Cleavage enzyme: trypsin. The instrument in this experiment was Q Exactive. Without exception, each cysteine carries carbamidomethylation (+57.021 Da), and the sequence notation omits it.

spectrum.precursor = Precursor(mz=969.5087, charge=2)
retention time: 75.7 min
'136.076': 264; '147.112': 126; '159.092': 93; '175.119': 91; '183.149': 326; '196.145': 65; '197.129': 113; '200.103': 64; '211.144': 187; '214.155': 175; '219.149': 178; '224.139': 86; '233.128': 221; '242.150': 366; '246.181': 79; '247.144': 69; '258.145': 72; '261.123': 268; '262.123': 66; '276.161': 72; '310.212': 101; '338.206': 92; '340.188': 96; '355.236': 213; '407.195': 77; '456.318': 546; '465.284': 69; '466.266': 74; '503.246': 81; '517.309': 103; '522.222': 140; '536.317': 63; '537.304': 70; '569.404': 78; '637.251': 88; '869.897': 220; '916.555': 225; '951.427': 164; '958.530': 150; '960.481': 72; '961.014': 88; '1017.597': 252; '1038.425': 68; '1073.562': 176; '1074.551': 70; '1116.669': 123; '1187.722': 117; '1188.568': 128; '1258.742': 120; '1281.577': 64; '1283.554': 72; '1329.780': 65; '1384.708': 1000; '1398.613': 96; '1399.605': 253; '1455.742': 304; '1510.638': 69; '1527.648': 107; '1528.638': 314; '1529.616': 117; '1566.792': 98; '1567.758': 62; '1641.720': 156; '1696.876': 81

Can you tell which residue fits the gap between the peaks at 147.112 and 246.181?
The residue mass of valine (V) is 99.068, which matches the gap of 99.069.

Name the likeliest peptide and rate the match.
1. FVSDCAAAVTPSYLPLVK (99%)

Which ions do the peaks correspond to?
[(147.112, "y1"), (246.181, "y2"), (456.318, "y4"), (569.404, "y5"), (916.555, "y8"), (1017.597, "y9"), (1116.669, "y10"), (1258.742, "y12"), (1329.780, "y13"), (247.144, "b2"), (219.149, "a2"), (242.150, "int(AAV)"), (310.212, "int(PLV)"), (136.076, "imm(Y)")]

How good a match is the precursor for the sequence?
Calc. m/z 969.5057, error +3.1 ppm.

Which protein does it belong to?
coproporphyrinogen oxidase (DPMN_054179, A0A9D4CPU4), residues 291 to 308; the same sequence is also encoded elsewhere (other genes: 3).